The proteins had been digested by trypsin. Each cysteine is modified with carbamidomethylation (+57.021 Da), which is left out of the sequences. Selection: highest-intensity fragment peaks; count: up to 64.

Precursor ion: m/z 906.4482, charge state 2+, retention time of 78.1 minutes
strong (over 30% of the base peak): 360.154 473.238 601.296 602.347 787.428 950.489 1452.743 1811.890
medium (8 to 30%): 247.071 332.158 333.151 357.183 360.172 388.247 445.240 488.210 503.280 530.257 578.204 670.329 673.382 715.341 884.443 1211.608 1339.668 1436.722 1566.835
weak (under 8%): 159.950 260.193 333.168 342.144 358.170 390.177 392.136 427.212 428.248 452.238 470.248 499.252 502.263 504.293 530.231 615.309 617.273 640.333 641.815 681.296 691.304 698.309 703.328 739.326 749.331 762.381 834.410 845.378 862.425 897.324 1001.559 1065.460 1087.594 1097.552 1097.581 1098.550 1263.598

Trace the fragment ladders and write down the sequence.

The precursor at m/z 906.4482 with charge 2+ has a neutral mass of 1810.882 Da.

y ladder as read from the C-terminus, with water plus a proton (19.018) as the base:
y2 260.193: +241.175 = a gap that could be K + L/I
y3 388.247: +128.054 = Q
y4 503.280: +115.033 = D
y5 602.347: +99.067 = V
y6 673.382: +71.035 = A
y7 787.428: +114.046 = N
y8 950.489: +163.061 = Y
y9 1097.552: +147.063 = F
y10 1211.608: +114.056 = N
y ion 1339.668: +128.060 = a gap that could be Q, or A + G
y ion 1452.743: +113.075 = L/I
Difference between MH+ and the last y ion: 359.15 = unidentified residues

The b ladder begins at 1.007 (a proton) and is read from the N-terminus:
b2 247.071: +246.064 = a gap that could be D + M
b3 360.154: +113.083 = L/I
b4 473.238: +113.084 = L/I
b5 530.257: +57.019 = G
b6 601.296: +71.039 = A
b7 715.341: +114.045 = N
b8 862.425: +147.084 = F

Sequence with mass gaps: {246.064}LLGANFYNAVDQ{241.175}. I and L are not distinguished.

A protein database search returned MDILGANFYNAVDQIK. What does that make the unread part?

246.064 Da is MD, whose residues add up to 246.067.
241.175 Da is IK, whose residues add up to 241.179.
Calculated mass 1810.892 Da; observed 1810.882 Da.

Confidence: very high, 99%
Fragment matches:
* 247.071 = b2
* 260.193 = y2
* 332.158 = a3
* 333.151 = internal ANF
* 342.144 = b3-H2O
* 360.154 = b3
* 388.247 = y3
* 390.177 = internal GANF
* 445.240 = a4
* 473.238 = b4
* 502.263 = a5
* 503.280 = y4
* 530.257 = b5
* 601.296 = b6
* 602.347 = y5
* 641.815 = y11++
* 670.329 = y12++
* 673.382 = y6
* 698.309 = b7-NH3
* 715.341 = b7
* 787.428 = y7
* 834.410 = a8
* 845.378 = b8-NH3
* 862.425 = b8
* 950.489 = y8
* 1097.552 = y9
* 1098.550 = y9 isotope
* 1211.608 = y10
* 1339.668 = y12
* 1452.743 = y13
* 1811.890 = p